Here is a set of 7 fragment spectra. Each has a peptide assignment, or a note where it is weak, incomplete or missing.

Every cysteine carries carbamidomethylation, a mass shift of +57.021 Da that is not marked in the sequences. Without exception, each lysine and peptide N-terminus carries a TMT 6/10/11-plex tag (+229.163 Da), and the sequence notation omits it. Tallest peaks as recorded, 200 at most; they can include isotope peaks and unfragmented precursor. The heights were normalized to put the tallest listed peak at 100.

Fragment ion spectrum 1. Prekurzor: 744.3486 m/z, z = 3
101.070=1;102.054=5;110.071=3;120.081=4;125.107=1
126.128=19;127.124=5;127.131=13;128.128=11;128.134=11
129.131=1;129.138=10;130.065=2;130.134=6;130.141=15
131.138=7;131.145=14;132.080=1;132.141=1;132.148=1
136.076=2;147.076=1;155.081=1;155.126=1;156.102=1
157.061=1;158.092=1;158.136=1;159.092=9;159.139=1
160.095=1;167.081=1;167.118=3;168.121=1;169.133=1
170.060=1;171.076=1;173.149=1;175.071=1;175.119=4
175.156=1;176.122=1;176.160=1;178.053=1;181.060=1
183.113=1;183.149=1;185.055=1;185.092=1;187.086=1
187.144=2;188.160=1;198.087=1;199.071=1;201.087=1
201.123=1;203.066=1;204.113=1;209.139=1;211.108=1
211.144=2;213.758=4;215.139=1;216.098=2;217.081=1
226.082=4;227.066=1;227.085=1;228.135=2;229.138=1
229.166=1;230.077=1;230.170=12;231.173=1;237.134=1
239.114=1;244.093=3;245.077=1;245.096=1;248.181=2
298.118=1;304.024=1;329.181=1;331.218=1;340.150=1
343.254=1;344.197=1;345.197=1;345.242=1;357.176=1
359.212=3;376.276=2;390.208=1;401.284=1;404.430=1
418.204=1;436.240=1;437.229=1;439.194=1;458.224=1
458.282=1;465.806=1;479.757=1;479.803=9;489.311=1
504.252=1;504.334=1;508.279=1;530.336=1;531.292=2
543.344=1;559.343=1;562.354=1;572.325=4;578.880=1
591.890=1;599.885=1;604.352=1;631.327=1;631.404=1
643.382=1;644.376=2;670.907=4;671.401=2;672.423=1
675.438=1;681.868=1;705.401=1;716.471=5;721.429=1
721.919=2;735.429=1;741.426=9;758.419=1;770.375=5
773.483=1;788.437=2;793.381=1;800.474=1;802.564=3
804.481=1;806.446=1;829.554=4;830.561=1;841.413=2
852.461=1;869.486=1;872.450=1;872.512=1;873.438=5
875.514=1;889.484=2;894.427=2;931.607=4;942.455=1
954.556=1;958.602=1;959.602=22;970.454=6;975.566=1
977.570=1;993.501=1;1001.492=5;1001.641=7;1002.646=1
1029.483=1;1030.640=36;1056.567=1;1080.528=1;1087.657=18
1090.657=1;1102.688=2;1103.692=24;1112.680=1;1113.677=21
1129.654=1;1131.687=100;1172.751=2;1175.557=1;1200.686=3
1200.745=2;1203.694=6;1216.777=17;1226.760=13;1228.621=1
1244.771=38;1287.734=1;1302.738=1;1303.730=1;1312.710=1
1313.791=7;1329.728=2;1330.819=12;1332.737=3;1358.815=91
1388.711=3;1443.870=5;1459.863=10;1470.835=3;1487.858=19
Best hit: none found

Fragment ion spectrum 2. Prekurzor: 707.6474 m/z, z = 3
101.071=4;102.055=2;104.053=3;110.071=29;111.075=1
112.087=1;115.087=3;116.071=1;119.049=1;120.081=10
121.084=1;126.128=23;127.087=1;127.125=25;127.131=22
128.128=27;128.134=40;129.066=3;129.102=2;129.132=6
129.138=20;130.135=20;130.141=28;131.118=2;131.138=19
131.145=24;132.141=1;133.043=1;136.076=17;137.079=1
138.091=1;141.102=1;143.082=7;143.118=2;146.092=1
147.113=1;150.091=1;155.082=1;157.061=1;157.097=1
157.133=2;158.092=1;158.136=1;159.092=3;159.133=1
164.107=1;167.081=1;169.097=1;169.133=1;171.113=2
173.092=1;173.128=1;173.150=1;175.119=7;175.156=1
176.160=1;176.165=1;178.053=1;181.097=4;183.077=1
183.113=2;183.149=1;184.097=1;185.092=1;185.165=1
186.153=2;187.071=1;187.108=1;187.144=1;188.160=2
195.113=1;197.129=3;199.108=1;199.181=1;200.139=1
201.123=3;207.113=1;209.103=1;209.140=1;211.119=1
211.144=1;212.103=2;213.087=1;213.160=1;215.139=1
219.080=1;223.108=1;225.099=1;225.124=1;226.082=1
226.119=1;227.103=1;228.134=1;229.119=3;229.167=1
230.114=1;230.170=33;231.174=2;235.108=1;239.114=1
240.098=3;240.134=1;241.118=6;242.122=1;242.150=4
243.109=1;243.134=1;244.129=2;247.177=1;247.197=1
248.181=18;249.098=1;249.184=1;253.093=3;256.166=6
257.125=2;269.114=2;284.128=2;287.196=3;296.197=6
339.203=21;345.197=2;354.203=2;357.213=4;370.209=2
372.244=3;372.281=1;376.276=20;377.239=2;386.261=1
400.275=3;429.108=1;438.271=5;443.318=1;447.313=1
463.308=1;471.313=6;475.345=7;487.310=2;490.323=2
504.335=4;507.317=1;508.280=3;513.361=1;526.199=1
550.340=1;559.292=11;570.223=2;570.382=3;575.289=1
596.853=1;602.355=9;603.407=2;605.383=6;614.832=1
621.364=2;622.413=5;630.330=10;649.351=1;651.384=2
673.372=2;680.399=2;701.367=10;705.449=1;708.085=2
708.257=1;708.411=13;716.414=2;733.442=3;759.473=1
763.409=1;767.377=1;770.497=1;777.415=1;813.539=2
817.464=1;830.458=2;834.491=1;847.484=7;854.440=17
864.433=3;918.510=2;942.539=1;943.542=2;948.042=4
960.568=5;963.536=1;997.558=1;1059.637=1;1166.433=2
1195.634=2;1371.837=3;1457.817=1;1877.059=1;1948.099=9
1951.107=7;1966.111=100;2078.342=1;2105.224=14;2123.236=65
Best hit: not identified

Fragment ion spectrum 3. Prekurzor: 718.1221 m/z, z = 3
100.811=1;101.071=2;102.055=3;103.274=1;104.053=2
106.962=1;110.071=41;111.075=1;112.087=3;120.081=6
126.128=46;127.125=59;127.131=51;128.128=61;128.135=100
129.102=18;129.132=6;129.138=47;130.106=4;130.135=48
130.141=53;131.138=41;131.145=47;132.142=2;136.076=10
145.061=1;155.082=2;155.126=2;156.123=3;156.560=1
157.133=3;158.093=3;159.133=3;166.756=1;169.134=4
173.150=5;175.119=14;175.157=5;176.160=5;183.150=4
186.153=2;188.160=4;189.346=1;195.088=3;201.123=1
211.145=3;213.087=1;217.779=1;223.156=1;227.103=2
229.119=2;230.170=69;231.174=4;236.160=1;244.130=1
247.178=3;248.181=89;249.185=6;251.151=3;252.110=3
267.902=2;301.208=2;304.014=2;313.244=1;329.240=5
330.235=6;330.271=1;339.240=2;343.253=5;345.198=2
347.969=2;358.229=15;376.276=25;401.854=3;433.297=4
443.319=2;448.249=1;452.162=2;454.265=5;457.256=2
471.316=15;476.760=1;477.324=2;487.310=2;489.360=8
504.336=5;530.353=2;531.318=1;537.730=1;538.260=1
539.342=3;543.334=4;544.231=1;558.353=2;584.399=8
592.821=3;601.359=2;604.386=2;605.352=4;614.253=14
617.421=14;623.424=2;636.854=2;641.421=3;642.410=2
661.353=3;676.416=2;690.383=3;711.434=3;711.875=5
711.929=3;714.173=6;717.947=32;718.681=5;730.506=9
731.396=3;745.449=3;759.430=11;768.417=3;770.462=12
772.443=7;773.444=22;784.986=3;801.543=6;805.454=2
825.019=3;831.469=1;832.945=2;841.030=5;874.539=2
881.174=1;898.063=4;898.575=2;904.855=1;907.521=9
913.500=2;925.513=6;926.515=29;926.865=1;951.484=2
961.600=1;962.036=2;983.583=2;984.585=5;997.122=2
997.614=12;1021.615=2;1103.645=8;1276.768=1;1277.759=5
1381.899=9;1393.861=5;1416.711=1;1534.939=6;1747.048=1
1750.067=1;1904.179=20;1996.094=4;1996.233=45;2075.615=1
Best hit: DKEYKALQIK - 0.90
Interpreted peaks: 101.071: Imm-Q, 102.055: Imm-E, 126.128: reporter, 127.125: reporter, 127.131: reporter, 128.128: reporter, 128.135: reporter, 129.132: reporter, 129.138: reporter, 130.135: reporter, 130.141: reporter, 131.138: reporter, 131.145: reporter, 132.142: reporter isotope, 136.076: Imm-Y, 230.170: intact tag, 231.174: intact tag isotope, 345.198: b1, 376.276: y1, 489.360: y2, 617.421: y3, 676.416: b5 2+, 711.929: b6 2+, 730.506: y4, 801.543: y5

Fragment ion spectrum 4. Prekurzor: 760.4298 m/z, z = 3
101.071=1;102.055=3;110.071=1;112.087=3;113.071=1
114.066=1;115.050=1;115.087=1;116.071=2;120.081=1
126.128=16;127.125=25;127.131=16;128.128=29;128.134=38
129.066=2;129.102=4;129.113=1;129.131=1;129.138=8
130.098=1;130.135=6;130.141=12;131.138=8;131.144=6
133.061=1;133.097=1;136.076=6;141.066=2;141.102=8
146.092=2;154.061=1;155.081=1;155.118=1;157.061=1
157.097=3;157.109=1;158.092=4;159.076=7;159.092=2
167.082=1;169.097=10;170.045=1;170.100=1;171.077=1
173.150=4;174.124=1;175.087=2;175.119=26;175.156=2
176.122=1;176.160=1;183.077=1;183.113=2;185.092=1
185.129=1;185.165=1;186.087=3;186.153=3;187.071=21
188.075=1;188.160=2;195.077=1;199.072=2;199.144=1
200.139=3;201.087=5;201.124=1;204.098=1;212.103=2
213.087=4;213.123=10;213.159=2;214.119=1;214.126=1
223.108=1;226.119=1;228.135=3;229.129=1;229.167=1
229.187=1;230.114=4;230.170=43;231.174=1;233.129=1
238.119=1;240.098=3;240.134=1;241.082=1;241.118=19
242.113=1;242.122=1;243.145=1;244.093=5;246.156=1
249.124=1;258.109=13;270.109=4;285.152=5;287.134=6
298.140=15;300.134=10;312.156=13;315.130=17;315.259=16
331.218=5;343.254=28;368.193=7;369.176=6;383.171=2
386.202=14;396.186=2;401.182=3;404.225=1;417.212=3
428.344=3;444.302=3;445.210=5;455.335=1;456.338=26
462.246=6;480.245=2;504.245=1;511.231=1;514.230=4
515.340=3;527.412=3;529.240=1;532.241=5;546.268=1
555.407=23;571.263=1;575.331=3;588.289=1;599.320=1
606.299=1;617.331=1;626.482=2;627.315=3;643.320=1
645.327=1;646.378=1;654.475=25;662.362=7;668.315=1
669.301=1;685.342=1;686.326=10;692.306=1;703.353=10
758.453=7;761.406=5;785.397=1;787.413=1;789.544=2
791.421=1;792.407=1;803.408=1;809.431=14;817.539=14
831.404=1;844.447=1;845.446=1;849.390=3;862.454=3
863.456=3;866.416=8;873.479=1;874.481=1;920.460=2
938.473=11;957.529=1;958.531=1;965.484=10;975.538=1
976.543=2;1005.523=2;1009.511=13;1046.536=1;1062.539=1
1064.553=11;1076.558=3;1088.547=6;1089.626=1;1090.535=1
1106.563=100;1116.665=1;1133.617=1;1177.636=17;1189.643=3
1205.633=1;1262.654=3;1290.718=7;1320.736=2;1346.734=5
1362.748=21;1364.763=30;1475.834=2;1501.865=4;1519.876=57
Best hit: no peptide assigned

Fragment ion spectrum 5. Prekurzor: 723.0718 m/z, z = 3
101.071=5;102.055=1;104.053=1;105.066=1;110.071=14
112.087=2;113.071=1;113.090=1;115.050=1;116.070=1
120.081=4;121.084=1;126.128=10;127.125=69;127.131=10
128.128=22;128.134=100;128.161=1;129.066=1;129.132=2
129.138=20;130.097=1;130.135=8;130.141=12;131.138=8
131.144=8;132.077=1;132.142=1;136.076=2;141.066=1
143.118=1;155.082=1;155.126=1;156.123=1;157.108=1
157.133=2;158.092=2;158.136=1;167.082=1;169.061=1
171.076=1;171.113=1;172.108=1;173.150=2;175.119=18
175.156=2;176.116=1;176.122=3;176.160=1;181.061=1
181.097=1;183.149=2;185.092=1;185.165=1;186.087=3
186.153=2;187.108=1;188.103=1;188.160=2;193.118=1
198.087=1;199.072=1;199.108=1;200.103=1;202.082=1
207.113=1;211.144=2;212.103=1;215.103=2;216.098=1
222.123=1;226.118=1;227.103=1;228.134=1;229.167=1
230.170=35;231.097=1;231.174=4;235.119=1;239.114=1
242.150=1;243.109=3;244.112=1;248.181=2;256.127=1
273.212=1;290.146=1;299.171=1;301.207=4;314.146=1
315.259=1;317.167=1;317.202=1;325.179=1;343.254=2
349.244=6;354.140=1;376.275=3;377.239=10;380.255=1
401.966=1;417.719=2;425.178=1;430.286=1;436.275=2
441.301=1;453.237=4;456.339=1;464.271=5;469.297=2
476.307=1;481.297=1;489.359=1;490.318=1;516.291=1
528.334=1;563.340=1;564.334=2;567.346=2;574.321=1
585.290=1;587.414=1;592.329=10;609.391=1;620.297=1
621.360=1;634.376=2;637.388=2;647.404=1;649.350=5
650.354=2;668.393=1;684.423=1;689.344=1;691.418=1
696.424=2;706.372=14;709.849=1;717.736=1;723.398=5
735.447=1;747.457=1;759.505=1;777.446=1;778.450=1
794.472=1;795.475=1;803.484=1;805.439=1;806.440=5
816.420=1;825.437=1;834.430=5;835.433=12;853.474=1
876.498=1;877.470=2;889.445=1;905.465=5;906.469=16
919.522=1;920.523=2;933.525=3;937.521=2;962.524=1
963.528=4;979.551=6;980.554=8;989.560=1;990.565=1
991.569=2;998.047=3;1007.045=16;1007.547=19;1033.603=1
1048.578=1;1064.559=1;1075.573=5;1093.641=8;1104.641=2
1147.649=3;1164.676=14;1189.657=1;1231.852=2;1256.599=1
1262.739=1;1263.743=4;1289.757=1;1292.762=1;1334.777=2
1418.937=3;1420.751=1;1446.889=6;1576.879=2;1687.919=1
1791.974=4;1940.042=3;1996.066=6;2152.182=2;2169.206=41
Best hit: no reliable match

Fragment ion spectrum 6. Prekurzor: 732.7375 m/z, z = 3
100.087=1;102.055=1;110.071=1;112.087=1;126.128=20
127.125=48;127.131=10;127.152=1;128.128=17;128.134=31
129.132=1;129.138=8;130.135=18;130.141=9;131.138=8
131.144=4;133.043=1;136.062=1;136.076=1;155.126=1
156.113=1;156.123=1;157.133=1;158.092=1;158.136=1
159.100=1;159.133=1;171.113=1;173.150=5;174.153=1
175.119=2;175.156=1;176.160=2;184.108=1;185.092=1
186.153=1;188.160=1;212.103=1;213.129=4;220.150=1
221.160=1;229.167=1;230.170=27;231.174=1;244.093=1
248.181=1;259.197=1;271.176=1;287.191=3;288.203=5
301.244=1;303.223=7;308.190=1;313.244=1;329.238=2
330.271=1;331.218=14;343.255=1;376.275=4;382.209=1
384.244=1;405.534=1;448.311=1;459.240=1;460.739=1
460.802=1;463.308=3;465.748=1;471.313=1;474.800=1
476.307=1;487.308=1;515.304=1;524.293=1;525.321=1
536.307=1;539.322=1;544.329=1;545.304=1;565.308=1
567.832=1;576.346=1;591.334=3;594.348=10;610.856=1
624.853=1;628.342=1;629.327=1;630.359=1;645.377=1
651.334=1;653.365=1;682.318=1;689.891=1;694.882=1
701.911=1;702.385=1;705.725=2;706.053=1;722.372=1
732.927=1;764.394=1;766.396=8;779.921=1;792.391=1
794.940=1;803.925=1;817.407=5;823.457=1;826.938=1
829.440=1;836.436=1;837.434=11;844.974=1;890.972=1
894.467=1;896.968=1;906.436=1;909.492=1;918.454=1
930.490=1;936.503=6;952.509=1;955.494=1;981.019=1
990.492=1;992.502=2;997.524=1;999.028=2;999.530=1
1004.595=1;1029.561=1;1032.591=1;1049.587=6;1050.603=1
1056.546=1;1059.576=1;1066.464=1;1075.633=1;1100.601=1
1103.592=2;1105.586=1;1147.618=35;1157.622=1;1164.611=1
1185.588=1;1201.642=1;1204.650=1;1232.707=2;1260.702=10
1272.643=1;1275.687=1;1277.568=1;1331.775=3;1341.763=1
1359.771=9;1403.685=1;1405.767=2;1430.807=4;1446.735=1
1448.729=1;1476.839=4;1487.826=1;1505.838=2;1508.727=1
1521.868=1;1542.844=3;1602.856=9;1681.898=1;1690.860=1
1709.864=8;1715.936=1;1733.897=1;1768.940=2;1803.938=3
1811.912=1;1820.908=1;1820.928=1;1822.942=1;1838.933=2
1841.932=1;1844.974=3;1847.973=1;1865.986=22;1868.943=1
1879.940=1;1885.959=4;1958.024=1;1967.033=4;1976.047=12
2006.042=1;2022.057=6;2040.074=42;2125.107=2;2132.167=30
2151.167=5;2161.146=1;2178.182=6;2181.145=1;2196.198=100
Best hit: TPSCKDIVAGDMSK - 0.99
Interpreted peaks: 126.128: reporter, 127.125: reporter, 127.131: reporter, 128.128: reporter, 128.134: reporter, 129.132: reporter, 129.138: reporter, 130.135: reporter, 130.141: reporter, 131.138: reporter, 131.144: reporter, 133.043: Imm-C(cam), 230.170: intact tag, 231.174: intact tag isotope, 244.093: internal AGD, 303.223: a1, 331.218: b1, 376.275: y1, 463.308: y2, 487.308: a3, 515.304: b3, 565.308: b6-H2O 2+, 594.348: y3, 702.385: internal PSCK, 766.396: y5, 817.407: internal PSCKD, 837.434: y6, 930.490: internal PSCKDI, 936.503: y7, 1004.595: a5, 1032.591: b5, 1049.587: y8, 1147.618: b6, 1164.611: y9, 1232.707: a7, 1260.702: b7, 1331.775: a8, 1341.763: b8-H2O, 1359.771: b8, 1430.807: b9, 1487.826: b10, 1521.868: y10, 1602.856: b11, 1681.898: y11, 1733.897: b12, 1768.940: y12, 1820.928: b13, 1847.973: y13-H2O, 1865.986: y13, 2196.198: precursor

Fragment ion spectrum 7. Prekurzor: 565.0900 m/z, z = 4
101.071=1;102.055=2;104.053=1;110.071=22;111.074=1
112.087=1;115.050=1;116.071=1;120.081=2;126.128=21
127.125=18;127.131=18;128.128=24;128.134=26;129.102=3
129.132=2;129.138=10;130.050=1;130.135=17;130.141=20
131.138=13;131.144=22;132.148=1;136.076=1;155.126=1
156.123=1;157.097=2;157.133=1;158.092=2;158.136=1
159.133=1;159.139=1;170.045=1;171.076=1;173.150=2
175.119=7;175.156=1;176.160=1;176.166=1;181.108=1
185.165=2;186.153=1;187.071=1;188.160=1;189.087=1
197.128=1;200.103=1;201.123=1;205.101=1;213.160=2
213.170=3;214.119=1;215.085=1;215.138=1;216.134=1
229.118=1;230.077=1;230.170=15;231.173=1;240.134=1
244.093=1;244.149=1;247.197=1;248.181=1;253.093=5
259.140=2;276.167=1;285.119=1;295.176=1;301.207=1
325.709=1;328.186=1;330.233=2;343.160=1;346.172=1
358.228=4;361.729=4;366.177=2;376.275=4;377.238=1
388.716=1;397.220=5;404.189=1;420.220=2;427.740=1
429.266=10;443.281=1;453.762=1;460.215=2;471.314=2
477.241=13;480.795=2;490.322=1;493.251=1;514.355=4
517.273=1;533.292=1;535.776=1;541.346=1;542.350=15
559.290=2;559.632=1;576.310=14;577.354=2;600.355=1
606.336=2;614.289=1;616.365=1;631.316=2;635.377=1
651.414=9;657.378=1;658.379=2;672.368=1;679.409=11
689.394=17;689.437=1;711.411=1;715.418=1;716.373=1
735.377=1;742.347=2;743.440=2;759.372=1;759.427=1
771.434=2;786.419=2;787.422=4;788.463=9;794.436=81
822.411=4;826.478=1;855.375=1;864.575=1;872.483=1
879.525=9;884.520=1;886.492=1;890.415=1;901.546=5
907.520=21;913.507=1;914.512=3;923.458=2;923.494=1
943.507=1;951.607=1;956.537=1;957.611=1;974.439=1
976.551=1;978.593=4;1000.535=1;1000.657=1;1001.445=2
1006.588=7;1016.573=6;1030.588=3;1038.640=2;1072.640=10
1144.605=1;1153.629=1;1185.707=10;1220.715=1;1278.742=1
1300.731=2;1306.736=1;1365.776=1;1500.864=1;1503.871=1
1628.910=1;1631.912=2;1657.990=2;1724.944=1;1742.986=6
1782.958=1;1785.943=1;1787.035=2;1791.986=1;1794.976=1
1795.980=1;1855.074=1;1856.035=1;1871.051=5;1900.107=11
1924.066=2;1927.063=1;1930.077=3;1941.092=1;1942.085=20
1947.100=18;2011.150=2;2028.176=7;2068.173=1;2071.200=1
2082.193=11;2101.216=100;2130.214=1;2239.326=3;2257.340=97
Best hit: QLEKDFSSMKK - 0.90
Interpreted peaks: 101.071: Imm-Q, 102.055: Imm-E, 104.053: Imm-M, 120.081: Imm-F, 126.128: reporter, 127.125: reporter, 127.131: reporter, 128.128: reporter, 128.134: reporter, 129.132: reporter, 129.138: reporter, 130.135: reporter, 130.141: reporter, 131.138: reporter, 131.144: reporter, 132.148: reporter isotope, 230.170: intact tag, 231.173: intact tag isotope, 330.233: a1, 358.228: b1, 376.275: y1, 471.314: b2, 600.355: b3, 864.575: y3, 951.607: y4, 957.611: b4, 1038.640: y5, 1072.640: b5, 1185.707: y6, 1278.742: a7, 1300.731: y7, 1306.736: b7, 1657.990: y8, 1787.035: y9, 1900.107: y10, 2257.340: precursor

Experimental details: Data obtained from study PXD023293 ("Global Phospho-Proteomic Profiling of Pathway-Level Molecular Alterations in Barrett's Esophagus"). Sample: Homo sapiens. Peptides were produced with trypsin as the protease. Note that the instrument was Q Exactive HF-X. Note that fragments of known charge are reported as if singly charged.